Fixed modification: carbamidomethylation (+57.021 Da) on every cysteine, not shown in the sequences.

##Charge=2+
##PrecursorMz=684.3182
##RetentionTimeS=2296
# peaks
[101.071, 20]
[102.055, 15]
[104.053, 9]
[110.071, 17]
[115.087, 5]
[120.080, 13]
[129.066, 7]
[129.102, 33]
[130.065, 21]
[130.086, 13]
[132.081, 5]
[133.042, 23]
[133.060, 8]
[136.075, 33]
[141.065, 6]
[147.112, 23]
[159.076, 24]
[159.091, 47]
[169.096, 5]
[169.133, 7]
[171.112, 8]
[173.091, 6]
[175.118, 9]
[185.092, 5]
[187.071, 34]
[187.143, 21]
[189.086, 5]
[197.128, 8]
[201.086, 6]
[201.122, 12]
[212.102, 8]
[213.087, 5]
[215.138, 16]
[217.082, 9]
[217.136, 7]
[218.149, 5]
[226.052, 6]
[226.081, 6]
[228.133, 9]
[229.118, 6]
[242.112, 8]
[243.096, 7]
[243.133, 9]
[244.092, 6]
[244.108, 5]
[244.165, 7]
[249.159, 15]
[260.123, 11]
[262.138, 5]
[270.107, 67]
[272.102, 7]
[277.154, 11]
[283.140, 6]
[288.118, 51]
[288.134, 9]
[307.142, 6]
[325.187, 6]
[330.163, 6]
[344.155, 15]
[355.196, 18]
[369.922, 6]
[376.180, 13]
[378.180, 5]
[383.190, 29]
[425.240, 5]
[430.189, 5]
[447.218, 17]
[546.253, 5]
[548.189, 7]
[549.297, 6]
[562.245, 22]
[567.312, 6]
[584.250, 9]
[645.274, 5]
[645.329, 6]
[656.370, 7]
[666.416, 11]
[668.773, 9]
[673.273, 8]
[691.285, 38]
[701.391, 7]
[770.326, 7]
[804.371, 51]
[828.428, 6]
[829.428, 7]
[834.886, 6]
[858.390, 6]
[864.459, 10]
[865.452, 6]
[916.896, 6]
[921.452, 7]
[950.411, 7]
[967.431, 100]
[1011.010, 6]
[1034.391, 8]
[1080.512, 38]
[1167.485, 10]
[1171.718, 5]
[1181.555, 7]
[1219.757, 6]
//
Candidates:
- DATIYIEDANDK 0.99
Theoretical neutral mass: 1366.6252 Da | Precursor error: -2.5 ppm | Share of listed intensity explained: 55% | Source protein: Protocadherin-like protein (LOC116305706, A0A6P8J133) | Residues: 2955-2966 | Order not shown by the fragments: D1-A2
Interpreted peaks:
102.055,immonium E
129.102,y1-H2O
130.086,y1-NH3
136.075,immonium Y
147.112,y1
159.076,a2
173.091,internal-AT
187.071,b2
187.143,internal-TI-CO
197.128,internal-TI-H2O
215.138,internal-TI
243.133,internal-IE
249.159,internal-IY-CO
260.123,a3
262.138,y2
270.107,b3-H2O
277.154,internal-IY
288.118,b3
376.180,y3
383.190,b4-H2O
430.189,y4-NH3
447.218,y4
546.253,b5-H2O
562.245,y5
673.273,y6-H2O
691.285,y6
804.371,y7
950.411,y8-NH3
967.431,y8
1080.512,y9
1181.555,y10

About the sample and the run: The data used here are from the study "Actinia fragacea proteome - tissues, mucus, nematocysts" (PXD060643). The sample was prepared from Actinia fragacea. Experimental condition: extract: SDT buffer protein extract, trypsin digest. Protease used: trypsin. Data were collected on Q Exactive HF.